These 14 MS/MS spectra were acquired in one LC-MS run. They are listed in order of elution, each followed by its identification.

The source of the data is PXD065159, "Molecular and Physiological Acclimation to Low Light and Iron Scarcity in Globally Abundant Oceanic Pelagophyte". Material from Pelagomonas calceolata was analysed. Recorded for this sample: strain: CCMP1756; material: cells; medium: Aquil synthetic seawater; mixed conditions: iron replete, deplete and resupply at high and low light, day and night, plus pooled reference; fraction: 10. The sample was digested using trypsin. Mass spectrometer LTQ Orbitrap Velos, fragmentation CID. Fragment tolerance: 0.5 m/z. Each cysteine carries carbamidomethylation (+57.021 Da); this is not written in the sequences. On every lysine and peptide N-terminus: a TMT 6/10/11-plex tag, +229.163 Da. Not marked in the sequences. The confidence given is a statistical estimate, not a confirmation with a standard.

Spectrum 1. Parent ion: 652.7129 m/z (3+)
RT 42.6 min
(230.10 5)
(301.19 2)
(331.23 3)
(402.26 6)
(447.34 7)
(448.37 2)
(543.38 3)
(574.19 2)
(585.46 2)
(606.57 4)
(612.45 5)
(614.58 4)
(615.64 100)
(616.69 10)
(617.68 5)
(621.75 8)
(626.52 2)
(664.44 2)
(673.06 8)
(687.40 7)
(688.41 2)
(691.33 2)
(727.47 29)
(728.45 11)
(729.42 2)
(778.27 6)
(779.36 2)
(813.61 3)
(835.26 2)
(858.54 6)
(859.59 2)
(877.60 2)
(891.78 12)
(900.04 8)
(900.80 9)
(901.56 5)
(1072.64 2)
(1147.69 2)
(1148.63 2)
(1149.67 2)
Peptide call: TAPIDGQKPGTSGLR
Confidence in the match: fairly high
Precursor mass error: -1.9 ppm
Organism: Pelagomonas calceolata
Observed mass: 1955.117 Da
Stretches of unproven order: P3-I4, G6-K8, P9-L14
Interpreted peaks: 331.23 is b1+, 402.26 is b2+, 612.45 is b4+, 615.64 is y10++, 626.52 is b8-H2O++, 673.06 is y11++, 687.40 is y7+, 688.41 is y7+ 13C, 727.47 is b5+, 728.45 is b5+ 13C, 813.61 is y14++, 891.78 is b14++

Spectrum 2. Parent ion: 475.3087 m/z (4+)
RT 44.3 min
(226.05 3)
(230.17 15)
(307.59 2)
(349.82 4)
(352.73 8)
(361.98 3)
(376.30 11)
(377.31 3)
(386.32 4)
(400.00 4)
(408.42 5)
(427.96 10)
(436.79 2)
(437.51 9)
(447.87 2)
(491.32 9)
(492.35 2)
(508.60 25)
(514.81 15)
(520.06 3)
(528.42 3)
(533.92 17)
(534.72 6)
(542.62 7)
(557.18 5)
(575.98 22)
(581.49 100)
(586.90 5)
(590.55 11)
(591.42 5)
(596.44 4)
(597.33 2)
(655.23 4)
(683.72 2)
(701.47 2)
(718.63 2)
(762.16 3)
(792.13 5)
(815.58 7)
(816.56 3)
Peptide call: RINIKPQVDK
Confidence in the match: high
Precursor mass error: -1.3 ppm
Organism: Pelagomonas calceolata
Observed mass: 1897.206 Da
Stretches of unproven order: I2-I4, P6-Q7
Interpreted peaks: 376.30 is y1+, 377.31 is y1+ 13C, 386.32 is b1+, 408.42 is y5++, 491.32 is y2+, 492.35 is y2+ 13C, 508.60 is b9+++, 542.62 is b5++, 586.90 is y6++, 590.55 is y3+, 591.42 is y3+ 13C, 596.44 is b3-NH3+, 597.33 is b3-NH3+ 13C, 701.47 is y4-NH3+, 762.16 is b9++, 815.58 is y5+, 816.56 is y5+ 13C

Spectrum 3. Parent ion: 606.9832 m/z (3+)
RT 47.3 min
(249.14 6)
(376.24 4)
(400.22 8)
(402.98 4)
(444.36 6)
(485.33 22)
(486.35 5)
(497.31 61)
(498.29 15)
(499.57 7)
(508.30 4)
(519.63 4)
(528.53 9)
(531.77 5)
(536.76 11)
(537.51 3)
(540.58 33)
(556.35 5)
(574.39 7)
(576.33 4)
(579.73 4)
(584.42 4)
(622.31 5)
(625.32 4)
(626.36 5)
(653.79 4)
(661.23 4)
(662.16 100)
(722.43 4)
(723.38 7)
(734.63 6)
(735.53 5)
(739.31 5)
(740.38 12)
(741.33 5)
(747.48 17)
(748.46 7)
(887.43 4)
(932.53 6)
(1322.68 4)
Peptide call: AALVYGQM(+15.99)NEPPGAR
Confidence in the match: high
Precursor mass error: -1.1 ppm
Organism: Pelagomonas calceolata
Observed mass: 1817.928 Da
Stretches of unproven order: A1-L3, P12-R15
Interpreted peaks: 249.14 is y5++, 400.22 is y4+, 444.36 is y8++, 485.33 is b3+, 486.35 is b3+ 13C, 497.31 is y5+, 498.29 is y5+ 13C, 508.30 is y9++, 528.53 is y10-NH3++, 536.76 is y10++, 540.58 is b8++, 584.42 is b4+, 626.36 is y6+, 662.16 is b10++, 722.43 is y7-H2O+, 723.38 is y7-NH3+, 740.38 is y7+, 741.33 is y7+ 13C, 747.48 is b5+, 748.46 is b5+ 13C, 887.43 is y8+, 932.53 is b7+, 1322.68 is b10+

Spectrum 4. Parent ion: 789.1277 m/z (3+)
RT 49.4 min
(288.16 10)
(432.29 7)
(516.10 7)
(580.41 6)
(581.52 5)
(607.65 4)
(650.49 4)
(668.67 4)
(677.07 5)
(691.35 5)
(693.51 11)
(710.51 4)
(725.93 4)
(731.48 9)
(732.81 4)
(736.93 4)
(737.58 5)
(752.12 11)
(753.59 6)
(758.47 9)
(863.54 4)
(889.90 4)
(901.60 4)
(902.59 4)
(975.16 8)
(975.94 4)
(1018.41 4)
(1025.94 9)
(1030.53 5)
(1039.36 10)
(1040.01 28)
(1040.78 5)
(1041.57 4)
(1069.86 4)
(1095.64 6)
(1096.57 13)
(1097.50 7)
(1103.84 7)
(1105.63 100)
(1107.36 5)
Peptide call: KFELTEEQKQEIR
Confidence in the match: high
Precursor mass error: -0.4 ppm
Organism: Pelagomonas calceolata
Observed mass: 2364.361 Da
Stretches of unproven order: F2-E3, L4-E6, K9-Q10
Interpreted peaks: 288.16 is y2+, 432.29 is b3++, 516.10 is y6++, 580.41 is y7++, 668.67 is b7++, 693.51 is b11+++, 731.48 is b12+++, 752.12 is y10++, 863.54 is b3+, 889.90 is y12++, 902.59 is y5+, 975.16 is b10++, 1030.53 is y6+, 1040.01 is b11++, 1096.57 is b12++

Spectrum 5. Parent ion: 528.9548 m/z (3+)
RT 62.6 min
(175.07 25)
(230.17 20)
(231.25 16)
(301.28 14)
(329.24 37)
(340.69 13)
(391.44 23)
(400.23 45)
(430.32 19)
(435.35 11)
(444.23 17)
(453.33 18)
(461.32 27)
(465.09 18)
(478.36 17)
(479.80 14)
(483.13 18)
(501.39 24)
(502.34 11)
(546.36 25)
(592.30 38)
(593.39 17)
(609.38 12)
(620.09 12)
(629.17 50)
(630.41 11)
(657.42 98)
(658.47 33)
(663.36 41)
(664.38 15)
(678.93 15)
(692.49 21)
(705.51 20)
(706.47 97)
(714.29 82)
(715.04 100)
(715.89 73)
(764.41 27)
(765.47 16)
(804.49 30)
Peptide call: VAEQFTAMFRR
Confidence in the match: high
Precursor mass error: -1.2 ppm
Observed mass: 1583.843 Da
Stretches of unproven order: E3-Q4, F9-R10
Interpreted peaks: 175.07 is y1+, 301.28 is a1+, 329.24 is b1+, 340.69 is y5++, 391.44 is y6++, 400.23 is b2+, 444.23 is b6-H2O++, 453.33 is b6++, 465.09 is y7++, 478.36 is y3+, 479.80 is b7-H2O++, 501.39 is a3+, 592.30 is y4-NH3+, 609.38 is y4+, 629.17 is y10++, 657.42 is b4+, 658.47 is b4+ 13C, 764.41 is y6-NH3+, 765.47 is y6-NH3+ 13C, 804.49 is b5+

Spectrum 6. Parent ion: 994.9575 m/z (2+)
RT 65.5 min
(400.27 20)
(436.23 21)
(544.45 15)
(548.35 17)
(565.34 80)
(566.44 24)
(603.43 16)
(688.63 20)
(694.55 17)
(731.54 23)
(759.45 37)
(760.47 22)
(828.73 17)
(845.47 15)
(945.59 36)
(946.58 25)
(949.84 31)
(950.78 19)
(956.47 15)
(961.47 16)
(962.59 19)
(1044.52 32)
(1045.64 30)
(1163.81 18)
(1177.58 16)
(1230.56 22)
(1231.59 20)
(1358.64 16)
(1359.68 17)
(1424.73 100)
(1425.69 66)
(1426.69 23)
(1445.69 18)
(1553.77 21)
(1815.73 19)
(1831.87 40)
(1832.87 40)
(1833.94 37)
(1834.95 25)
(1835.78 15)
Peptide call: GLGSSGAWGCFDEFNR
Confidence in the match: high
Precursor mass error: -2.3 ppm
Organism: Pelagomonas calceolata
Observed mass: 1987.900 Da
Stretches of unproven order: G1-L2, G3-S4, G9-D12, F14-R16
Interpreted peaks: 400.27 is b2+, 436.23 is y3+, 544.45 is b4+, 548.35 is y4-NH3+, 565.34 is y4+, 566.44 is y4+ 13C, 603.43 is a5+, 688.63 is b6+, 731.54 is a7+, 759.45 is b7+, 760.47 is b7+ 13C, 945.59 is b8+, 946.58 is b8+ 13C, 1044.52 is y8+, 1230.56 is y9+, 1231.59 is y9+ 13C, 1358.64 is y11+, 1424.73 is b12+, 1425.69 is b12+ 13C, 1445.69 is y12+, 1553.77 is b13+

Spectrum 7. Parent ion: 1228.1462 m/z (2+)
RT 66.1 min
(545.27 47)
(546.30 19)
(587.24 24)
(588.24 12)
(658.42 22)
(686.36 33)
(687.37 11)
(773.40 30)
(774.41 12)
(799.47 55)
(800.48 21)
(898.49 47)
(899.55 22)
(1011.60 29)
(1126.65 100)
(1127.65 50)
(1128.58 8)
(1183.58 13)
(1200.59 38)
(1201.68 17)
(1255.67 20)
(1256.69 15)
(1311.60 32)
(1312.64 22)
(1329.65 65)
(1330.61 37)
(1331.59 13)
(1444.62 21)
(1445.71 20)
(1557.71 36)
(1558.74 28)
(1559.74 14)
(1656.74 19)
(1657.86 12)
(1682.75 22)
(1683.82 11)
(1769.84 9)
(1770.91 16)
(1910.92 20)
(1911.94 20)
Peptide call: EGGNVLVLDEPTNDLDVGTLR
Confidence in the match: fairly high
Precursor mass error: -1.1 ppm
Organism: Pelagomonas calceolata
Observed mass: 2454.278 Da
Stretches of unproven order: E1-N4, P11-D14, L15-D16, V17-R21
Interpreted peaks: 545.27 is y5+, 546.30 is y5+ 13C, 587.24 is b4+, 588.24 is b4+ 13C, 658.42 is a5+, 686.36 is b5+, 687.37 is b5+ 13C, 773.40 is y7+, 774.41 is y7+ 13C, 799.47 is b6+, 800.48 is b6+ 13C, 898.49 is b7+, 899.55 is b7+ 13C, 1011.60 is b8+, 1126.65 is b9+, 1127.65 is b9+ 13C, 1183.58 is y11-NH3+, 1200.59 is y11+, 1201.68 is y11+ 13C, 1255.67 is b10+, 1256.69 is b10+ 13C, 1329.65 is y12+, 1330.61 is y12+ 13C, 1444.62 is y13+, 1445.71 is y13+ 13C, 1557.71 is y14+, 1558.74 is y14+ 13C, 1656.74 is y15+, 1657.86 is y15+ 13C, 1682.75 is b14+, 1683.82 is b14+ 13C, 1769.84 is y16+, 1910.92 is b16+, 1911.94 is b16+ 13C

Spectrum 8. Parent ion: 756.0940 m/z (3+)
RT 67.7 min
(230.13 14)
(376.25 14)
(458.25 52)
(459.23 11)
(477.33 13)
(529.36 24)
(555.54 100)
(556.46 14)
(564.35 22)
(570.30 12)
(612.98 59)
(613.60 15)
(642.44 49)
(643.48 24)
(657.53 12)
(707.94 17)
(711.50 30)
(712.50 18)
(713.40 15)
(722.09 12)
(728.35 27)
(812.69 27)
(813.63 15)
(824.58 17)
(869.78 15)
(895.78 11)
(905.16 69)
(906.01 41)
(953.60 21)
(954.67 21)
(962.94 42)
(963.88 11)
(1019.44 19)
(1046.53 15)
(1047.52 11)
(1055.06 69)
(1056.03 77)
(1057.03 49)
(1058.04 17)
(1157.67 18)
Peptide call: IDAIVATEDREIFSTK
Confidence in the match: high
Precursor mass error: -0.9 ppm
Organism: Pelagomonas calceolata
Observed mass: 2265.260 Da
Stretches of unproven order: V5-A6, T7-E8
Interpreted peaks: 376.25 is y1+, 458.25 is b2+, 459.23 is b2+ 13C, 477.33 is y2+, 529.36 is b3+, 555.54 is y7++, 564.35 is y3+, 612.98 is y8++, 642.44 is b4+, 643.48 is b4+ 13C, 657.53 is b10++, 711.50 is y4+, 712.50 is y4+ 13C, 722.09 is b11++, 728.35 is y10++, 812.69 is b6+ or y12++, 824.58 is y5+, 869.78 is y13++, 895.78 is b14++, 905.16 is y14++, 953.60 is y6+, 962.94 is y15++, 1157.67 is b9+

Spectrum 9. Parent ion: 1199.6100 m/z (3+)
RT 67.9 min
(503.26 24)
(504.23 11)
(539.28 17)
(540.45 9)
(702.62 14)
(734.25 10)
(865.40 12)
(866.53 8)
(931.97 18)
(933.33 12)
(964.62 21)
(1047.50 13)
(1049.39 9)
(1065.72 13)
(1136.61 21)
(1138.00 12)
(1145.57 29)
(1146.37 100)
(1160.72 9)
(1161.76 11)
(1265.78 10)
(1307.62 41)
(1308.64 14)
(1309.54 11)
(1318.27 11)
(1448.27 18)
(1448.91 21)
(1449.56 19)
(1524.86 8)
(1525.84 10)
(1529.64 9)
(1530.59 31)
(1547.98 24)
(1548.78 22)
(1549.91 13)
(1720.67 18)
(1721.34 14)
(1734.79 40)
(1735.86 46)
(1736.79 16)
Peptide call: TGDACMVTLEPTKPLCVESFAEYPPLGR
Confidence in the match: fairly high
Precursor mass error: -1.4 ppm
Observed mass: 3595.808 Da
Stretches of unproven order: T1-D3, A4-C5, L9-E10, P11-K13, P14-L15, C16-E18, F20-E22, P24-R28
Interpreted peaks: 503.26 is b3+, 539.28 is y5+, 702.62 is y6+, 734.25 is b5+, 865.40 is b6+, 931.97 is b13++, 964.62 is b7+, 1047.50 is b8-H2O+, 1049.39 is y9+, 1065.72 is b8+, 1136.61 is y10+, 1145.57 is y18++, 1160.72 is b9-H2O+, 1265.78 is y11+ or b19-H2O++, 1307.62 is b10+, 1308.64 is b10+ 13C, 1448.27 is b22++, 1524.86 is y13+, 1525.84 is y13+ 13C, 1529.64 is b23++, 1547.98 is y25++, 1734.79 is y15+, 1735.86 is y15+ 13C

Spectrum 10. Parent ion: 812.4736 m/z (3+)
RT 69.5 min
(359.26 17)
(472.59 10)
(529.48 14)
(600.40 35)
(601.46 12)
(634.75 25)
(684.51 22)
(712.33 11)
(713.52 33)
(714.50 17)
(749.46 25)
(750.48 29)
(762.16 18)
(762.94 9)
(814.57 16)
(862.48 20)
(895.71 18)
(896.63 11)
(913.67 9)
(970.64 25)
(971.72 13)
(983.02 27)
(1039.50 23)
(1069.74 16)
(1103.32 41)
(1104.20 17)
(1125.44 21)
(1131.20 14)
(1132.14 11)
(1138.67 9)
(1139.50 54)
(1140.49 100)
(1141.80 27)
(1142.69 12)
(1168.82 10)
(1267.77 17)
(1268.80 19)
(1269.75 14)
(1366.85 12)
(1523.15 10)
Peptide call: ELGALTVGVVTKPFGFEGR
Confidence in the match: high
Precursor mass error: -0.0 ppm
Observed mass: 2434.399 Da
Stretches of unproven order: T11-P13, F14-G18
Interpreted peaks: 359.26 is b1+, 529.48 is b3+, 600.40 is b4+, 601.46 is b4+ 13C, 634.75 is y9++, 712.33 is y6+, 713.52 is b5+, 714.50 is b5+ 13C, 762.16 is y12++, 814.57 is b6+, 862.48 is b13++ or y14++, 895.71 is b7-H2O+, 896.63 is b7-H2O+ 13C, 913.67 is b7+, 970.64 is b8+, 971.72 is b8+ 13C, 983.02 is y17++, 1039.50 is y18++, 1069.74 is b9+, 1131.20 is b18++, 1168.82 is b10+, 1267.77 is y9+, 1366.85 is y10+

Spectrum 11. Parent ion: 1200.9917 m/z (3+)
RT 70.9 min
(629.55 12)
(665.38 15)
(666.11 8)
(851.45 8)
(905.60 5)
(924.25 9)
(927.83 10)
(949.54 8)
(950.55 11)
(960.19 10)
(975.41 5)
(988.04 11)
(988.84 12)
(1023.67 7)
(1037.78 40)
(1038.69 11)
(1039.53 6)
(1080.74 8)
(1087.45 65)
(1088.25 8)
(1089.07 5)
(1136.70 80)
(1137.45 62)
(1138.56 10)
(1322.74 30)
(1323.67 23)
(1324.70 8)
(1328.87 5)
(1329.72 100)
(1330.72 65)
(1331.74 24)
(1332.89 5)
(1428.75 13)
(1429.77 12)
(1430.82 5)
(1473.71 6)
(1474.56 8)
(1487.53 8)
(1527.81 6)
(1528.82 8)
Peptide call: HGANVAAVMLEPIQGEAGVVVPPDDYLPGVK
Confidence in the match: fairly high
Precursor mass error: +2.9 ppm
Organism: Pelagomonas calceolata
Observed mass: 3599.953 Da
Stretches of unproven order: H1-V8, L10-E11, P12-E16, A17-G18, P22-D25, Y26-L27, P28-K31
Interpreted peaks: 629.55 is y4+, 665.38 is y10++, 905.60 is y6+, 924.25 is b16++, 949.54 is b8+, 950.55 is b17-H2O++, 988.04 is b18++, 1037.78 is b19++, 1080.74 is b9+, 1087.45 is b20++, 1136.70 is b21++, 1322.74 is b11+, 1323.67 is b11+ 13C, 1329.72 is y10+, 1330.72 is y10+ 13C, 1428.75 is y11+, 1429.77 is y11+ 13C, 1527.81 is y12+

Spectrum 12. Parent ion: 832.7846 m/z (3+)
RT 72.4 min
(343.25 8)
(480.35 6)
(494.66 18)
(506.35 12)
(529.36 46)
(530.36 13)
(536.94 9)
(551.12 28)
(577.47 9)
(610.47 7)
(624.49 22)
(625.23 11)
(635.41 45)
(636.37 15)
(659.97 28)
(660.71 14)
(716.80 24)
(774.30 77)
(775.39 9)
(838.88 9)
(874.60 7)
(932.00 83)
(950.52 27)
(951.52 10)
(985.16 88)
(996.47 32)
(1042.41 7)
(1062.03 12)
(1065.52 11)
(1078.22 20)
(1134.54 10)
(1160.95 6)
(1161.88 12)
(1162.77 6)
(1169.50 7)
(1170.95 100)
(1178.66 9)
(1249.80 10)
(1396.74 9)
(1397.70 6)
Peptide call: LADTKIFALDEADEMLSR
Confidence in the match: high
Precursor mass error: -1.1 ppm
Organism: Pelagomonas calceolata
Observed mass: 2495.332 Da
Stretches of unproven order: T4-K5, A12-D13, L16-S17
Interpreted peaks: 343.25 is b1+, 494.66 is b5++, 506.35 is y4+, 529.36 is b3+, 530.36 is b3+ 13C, 551.12 is b6++, 624.49 is b7++, 625.23 is y11++, 635.41 is y5+, 636.37 is y5+ 13C, 659.97 is b8++, 716.80 is b9++, 774.30 is b10++, 838.88 is b11++, 932.00 is b13++, 950.52 is y8+, 951.52 is y8+ 13C, 996.47 is b14++, 1042.41 is y16++, 1062.03 is b15++, 1065.52 is y9+, 1161.88 is b17++, 1178.66 is y10+, 1396.74 is y12+, 1397.70 is y12+ 13C

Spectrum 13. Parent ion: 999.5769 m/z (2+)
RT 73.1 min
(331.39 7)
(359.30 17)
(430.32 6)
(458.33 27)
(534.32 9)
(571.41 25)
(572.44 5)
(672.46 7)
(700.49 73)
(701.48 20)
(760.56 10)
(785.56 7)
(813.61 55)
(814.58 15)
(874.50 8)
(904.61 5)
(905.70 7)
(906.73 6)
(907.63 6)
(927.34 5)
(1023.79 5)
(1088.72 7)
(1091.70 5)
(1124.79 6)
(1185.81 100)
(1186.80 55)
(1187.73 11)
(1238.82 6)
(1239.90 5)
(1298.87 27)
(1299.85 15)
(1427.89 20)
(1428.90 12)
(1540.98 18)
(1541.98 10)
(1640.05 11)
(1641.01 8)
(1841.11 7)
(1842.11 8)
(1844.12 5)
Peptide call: EVIELPLTNPELFVR
Confidence in the match: high
Precursor mass error: -0.4 ppm
Organism: Pelagomonas calceolata
Observed mass: 1997.139 Da
Stretches of unproven order: P10-E11, L12-R15
Interpreted peaks: 331.39 is a1+, 359.30 is b1+, 430.32 is a2+, 458.33 is b2+, 534.32 is y4+, 571.41 is b3+, 572.44 is b3+ 13C, 672.46 is a4+, 700.49 is b4+, 701.48 is b4+ 13C, 760.56 is y6+, 785.56 is a5+, 813.61 is b5+, 814.58 is b5+ 13C, 874.50 is y7+, 1023.79 is b7+, 1088.72 is y9+, 1124.79 is b8+, 1185.81 is y10+, 1186.80 is y10+ 13C, 1238.82 is b9+, 1239.90 is b9+ 13C, 1298.87 is y11+, 1299.85 is y11+ 13C, 1427.89 is y12+, 1428.90 is y12+ 13C, 1540.98 is y13+, 1541.98 is y13+ 13C, 1640.05 is y14+, 1641.01 is y14+ 13C

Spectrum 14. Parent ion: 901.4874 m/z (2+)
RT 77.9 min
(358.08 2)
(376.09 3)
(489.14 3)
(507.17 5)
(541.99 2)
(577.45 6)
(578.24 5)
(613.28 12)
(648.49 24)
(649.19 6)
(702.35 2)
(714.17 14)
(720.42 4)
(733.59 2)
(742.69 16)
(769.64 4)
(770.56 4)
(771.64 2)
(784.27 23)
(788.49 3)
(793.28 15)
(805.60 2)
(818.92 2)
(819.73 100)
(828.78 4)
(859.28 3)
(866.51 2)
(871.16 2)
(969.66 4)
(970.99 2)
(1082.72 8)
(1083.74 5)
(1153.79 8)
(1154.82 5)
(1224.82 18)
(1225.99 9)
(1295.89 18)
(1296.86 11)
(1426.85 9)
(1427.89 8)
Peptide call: VGAGALAEALAAAMGTAQ
Confidence in the match: fairly high
Precursor mass error: -0.2 ppm
Organism: Pelagomonas calceolata
Observed mass: 1800.960 Da
Stretches of unproven order: V1-A7, E8-A9, G15-Q18
Interpreted peaks: 507.17 is y5+, 702.35 is y8-H2O+, 720.42 is y8+, 769.64 is b7+, 969.66 is b9+, 1082.72 is b10+, 1083.74 is b10+ 13C, 1153.79 is b11+, 1154.82 is b11+ 13C, 1224.82 is b12+, 1225.99 is b12+ 13C, 1295.89 is b13+, 1296.86 is b13+ 13C, 1426.85 is b14+, 1427.89 is b14+ 13C